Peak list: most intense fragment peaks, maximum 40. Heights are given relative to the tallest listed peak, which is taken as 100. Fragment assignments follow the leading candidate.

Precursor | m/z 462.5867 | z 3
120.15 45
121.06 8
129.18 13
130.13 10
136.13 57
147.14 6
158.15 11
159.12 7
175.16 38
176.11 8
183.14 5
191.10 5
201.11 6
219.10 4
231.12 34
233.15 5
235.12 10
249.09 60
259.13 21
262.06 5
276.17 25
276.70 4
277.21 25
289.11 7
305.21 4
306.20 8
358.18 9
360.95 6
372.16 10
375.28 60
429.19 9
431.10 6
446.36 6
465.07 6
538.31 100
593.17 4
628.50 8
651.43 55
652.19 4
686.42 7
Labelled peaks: none
Sequence: none found

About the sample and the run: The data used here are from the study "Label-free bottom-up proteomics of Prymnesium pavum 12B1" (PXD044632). Derived from Prymnesium parvum. Experimental condition: strain: 12B1; material: lyophilized cell pellet; extract: tryptic peptides (urea/SDS lysate). Protein cleavage by trypsin. Measured on Orbitrap Fusion (HCD). Fragment tolerance: 0.5 m/z.